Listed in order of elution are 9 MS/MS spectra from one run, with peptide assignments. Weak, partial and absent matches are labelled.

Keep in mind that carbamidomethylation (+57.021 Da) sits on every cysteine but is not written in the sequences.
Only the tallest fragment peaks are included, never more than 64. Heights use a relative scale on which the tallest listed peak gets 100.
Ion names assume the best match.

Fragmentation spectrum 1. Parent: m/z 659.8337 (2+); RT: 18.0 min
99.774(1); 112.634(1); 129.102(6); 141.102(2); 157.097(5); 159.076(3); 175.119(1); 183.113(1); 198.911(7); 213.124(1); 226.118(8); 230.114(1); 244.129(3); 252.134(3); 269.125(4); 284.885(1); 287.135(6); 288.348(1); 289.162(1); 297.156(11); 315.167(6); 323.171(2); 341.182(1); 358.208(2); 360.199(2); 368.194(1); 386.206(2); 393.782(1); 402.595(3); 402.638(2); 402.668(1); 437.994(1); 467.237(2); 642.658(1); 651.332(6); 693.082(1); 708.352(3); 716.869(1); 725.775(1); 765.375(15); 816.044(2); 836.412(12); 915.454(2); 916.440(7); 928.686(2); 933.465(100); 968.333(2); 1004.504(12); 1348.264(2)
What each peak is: a2 129.102, b2 157.097, int SA 159.076, y1 175.119, b3-H2O 226.118, int SAA 230.114, b3 244.129, int GGPG 269.125, y2 289.162, b4-H2O 297.156, b4 315.167, a5 358.208, y3 360.199, b5-H2O 368.194, b5 386.206, y10++ 467.237, y6 651.332, y7 708.352, y9 836.412, y10-NH3 916.440, y10 933.465, y11 1004.504
Likeliest peptide: GVSAAPAGGPGHANR (prob. 0.99)
Measured neutral mass: 1317.653 Da

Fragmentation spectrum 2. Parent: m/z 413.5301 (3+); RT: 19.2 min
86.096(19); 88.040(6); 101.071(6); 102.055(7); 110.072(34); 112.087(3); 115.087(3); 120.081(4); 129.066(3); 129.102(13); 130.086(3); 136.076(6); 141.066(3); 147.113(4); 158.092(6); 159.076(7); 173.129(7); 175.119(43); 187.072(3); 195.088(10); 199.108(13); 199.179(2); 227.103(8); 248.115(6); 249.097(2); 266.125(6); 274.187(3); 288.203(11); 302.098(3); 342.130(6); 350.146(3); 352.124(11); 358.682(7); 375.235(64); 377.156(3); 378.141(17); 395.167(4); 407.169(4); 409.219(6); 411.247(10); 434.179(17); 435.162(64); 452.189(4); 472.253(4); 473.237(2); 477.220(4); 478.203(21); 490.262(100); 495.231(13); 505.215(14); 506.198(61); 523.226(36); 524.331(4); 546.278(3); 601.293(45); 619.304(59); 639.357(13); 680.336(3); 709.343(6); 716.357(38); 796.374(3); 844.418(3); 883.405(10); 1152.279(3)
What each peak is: Imm-L/I 86.096, Imm-D 88.040, a1 101.071, Imm-E 102.055, Imm-H 110.072, Imm-R-NH3 112.087, int GA 129.066, y1-NH3 158.092, y1 175.119, int HG 195.088, int PE-CO 199.108, int PE 227.103, int HGA 266.125, y2 288.203, int PED 342.130, y6++ 358.682, y3 375.235, b3-H2O 377.156, b3-NH3 378.141, b3 395.167, b4-H2O 434.179, b4-NH3 435.162, b4 452.189, y4-H2O 472.253, y4-NH3 473.237, y4 490.262, a5 495.231, b5-H2O 505.215, b5-NH3 506.198, b5 523.226, y5-H2O 601.293, y5 619.304, y6 716.357, y8 844.418
Likeliest peptide: QEHGAPEDSIR (prob. 0.85); or QHEGAPEDSIR (prob. 0.15)
Measured neutral mass: 1237.568 Da

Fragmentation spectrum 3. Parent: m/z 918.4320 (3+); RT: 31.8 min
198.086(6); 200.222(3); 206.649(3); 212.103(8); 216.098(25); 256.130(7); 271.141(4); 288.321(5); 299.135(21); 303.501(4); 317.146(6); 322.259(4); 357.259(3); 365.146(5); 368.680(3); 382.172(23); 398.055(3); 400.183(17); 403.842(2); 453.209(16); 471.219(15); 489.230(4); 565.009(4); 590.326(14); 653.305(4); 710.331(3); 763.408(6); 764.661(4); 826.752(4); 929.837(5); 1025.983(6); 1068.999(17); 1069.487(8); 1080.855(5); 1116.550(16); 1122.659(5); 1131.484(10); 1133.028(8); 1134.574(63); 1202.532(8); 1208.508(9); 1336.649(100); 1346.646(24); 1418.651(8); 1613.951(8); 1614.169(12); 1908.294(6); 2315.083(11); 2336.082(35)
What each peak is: b3-H2O 198.086, b3 216.098, b4-H2O 299.135, b4 317.146, b5-H2O 400.183, b6-H2O 471.219, b6 489.230, y5 590.326, y19++ 1068.999, y20++ 1133.028, y10 1134.574, y12 1346.646, y21 2336.082
Likeliest peptide: SGATTAQSANTCTRPDQSSLENSTIR (prob. 0.90)
Organism: Schistosoma mansoni | Measured neutral mass: 2752.274 Da

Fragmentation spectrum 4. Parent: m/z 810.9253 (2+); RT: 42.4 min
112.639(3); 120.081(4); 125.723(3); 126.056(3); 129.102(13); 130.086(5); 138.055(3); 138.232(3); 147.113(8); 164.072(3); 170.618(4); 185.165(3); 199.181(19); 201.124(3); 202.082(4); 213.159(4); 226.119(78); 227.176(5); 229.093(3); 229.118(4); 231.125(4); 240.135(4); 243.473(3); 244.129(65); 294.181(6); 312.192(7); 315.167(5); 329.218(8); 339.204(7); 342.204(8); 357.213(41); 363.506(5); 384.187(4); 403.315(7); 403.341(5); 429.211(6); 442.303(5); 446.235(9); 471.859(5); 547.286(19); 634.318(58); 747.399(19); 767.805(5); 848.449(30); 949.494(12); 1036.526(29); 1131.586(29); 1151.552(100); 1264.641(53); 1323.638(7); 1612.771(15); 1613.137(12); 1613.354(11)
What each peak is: y1-H2O 129.102, y1-NH3 130.086, y1 147.113, int VL-CO 185.165, int LI-CO 199.181, y2-NH3 201.124, int VL 213.159, b3-H2O 226.119, int LI 227.176, int NN 229.093, int ID 229.118, b3 244.129, y3-NH3 315.167, a4 329.218, b4-H2O 339.204, int LID 342.204, b4 357.213, y4-NH3 429.211, y4 446.235, y5 547.286, y6 634.318, y7 747.399, y8 848.449, y9 949.494, y10 1036.526, y11 1151.552, y12 1264.641
Likeliest peptide: GSVLIDSTTISTNNAK (prob. 0.99)
Organism: Schistosoma mansoni | Measured neutral mass: 1619.836 Da

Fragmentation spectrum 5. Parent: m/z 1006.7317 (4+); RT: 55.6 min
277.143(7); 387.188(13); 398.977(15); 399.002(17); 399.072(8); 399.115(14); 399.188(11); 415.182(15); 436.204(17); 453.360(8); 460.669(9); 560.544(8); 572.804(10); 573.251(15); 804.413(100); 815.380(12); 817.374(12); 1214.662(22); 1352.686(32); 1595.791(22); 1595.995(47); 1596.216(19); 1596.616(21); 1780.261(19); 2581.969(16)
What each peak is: int TGDL 387.188, int GDLE 415.182, y4 436.204, b6 573.251, y8 804.413, b8 815.380, y12 1214.662
Likeliest peptide: GETGDLELSNSGELDVEDGDAPAIHCKPISIPATVSSDK (prob. 0.60)
Measured neutral mass: 4022.898 Da

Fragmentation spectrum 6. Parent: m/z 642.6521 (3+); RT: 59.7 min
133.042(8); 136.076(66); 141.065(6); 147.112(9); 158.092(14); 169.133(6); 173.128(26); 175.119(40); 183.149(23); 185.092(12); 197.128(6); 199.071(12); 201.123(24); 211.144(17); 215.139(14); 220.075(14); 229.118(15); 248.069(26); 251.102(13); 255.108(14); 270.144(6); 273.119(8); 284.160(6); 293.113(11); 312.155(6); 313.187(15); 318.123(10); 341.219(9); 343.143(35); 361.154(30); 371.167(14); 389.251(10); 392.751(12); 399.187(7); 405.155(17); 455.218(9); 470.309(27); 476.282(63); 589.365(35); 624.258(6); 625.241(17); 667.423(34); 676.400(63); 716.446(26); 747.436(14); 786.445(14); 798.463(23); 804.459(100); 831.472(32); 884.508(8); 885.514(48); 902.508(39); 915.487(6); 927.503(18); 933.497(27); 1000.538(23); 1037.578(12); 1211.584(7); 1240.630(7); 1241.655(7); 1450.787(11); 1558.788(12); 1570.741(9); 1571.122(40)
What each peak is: Imm-Y 136.076, a2 158.092, y1 175.119, b3-H2O 255.108, b3 273.119, y3 389.251, y4 476.282, y5 589.365, y6 676.400, y7 747.436, y8-H2O 786.445, y8 804.459, y9-H2O 915.487, y9 933.497, y11 1211.584
Likeliest peptide: ANSLSLEDYEGASLSTLR (prob. 0.99)
Organism: Schistosoma mansoni | Measured neutral mass: 1924.934 Da
Likely also present: CSLLPLSNHADFVPVVR, 3+, precursor 642.01. Ions: b2 248.069, b3 361.154, y4 470.309, y6 716.446, y7 831.472, y8 902.508, y13 1450.787

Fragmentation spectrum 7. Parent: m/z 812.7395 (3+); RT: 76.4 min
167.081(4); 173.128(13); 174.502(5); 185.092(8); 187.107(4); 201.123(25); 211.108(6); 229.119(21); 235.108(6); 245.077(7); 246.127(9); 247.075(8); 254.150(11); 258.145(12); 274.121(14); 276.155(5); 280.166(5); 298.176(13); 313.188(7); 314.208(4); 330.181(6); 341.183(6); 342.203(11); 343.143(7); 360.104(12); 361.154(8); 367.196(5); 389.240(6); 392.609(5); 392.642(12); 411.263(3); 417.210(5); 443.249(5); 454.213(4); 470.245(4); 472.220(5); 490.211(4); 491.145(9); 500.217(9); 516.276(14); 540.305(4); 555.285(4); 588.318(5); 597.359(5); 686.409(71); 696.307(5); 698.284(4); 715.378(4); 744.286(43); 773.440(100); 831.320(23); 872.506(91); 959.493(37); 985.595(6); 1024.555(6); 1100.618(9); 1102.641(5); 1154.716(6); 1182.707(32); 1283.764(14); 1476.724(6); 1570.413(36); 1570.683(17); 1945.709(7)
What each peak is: b2 235.108, int PGV 254.150, y2-H2O 258.145, y2 276.155, int ISP-H2O 280.166, int ISP 298.176, int SLL 314.208, b3-H2O 330.181, int SPGV 341.183, int SIC-H2O 343.143, int DED 360.104, int SIC 361.154, y3 389.240, int PSLL 411.263, int SLLE 443.249, b4-H2O 490.211, int MDED 491.145, int PGVMD 500.217, int PSLLE 540.305, y6 686.409, y7 773.440, y8 872.506, y9 985.595, y10 1100.618
Likeliest peptide: FSICISPGVMDEDIVSPSLLEK (prob. 0.90)
Organism: Schistosoma mansoni | Measured neutral mass: 2435.197 Da

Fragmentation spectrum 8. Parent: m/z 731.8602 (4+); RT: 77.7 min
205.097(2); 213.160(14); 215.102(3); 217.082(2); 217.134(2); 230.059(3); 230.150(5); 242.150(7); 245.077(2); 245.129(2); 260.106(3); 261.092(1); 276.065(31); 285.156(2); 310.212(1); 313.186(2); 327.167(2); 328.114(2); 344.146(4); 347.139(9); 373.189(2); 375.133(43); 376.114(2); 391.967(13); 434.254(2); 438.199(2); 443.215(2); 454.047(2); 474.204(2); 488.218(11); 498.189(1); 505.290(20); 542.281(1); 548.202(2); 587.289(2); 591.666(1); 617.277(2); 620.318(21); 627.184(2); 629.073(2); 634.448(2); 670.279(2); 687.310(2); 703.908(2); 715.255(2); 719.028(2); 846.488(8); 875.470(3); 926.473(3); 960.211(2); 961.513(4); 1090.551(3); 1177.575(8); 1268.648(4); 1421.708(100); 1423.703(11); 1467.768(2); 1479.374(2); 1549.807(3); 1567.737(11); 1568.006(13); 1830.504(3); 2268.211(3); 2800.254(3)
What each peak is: b2 213.160, int DV 215.102, int DT 217.082, int PF-CO 217.134, int TK 230.150, int IQ 242.150, int ED 245.077, int PF 245.129, int VC 260.106, int ME 261.092, int CD 276.065, int IQA 313.186, b3 373.189, int VCD 375.133, int MED 376.114, y3 434.254, int VCDV 474.204, b4 488.218, y4 505.290, b5 587.289, y5 620.318, y7 846.488, y8 961.513, y9 1090.551, y10 1177.575, y12 1421.708, y13 1549.807
Likeliest peptide: IVCDVIQAMEDTKPFSEDLLDAMKR (prob. 0.99)
Measured neutral mass: 2923.412 Da

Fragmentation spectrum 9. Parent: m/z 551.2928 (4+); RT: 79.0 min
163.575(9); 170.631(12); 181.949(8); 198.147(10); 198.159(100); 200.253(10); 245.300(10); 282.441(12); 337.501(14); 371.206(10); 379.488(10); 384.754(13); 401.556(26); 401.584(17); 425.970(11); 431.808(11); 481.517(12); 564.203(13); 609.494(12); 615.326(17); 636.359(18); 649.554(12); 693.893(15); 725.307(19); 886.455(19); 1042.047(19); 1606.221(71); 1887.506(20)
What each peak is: y3 371.206, y5 615.326, b8 886.455
Likeliest peptide: KLESLADEIVQDFVLMHSK (prob. 0.60)
Measured neutral mass: 2201.142 Da

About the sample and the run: Material from Schistosoma mansoni was analysed. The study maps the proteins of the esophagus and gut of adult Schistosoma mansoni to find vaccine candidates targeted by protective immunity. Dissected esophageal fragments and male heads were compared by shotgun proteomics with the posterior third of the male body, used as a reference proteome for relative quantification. Conditions of this sample: material: esophageal fragment; time: adult, 45 days after mouse infection. Protease used: trypsin.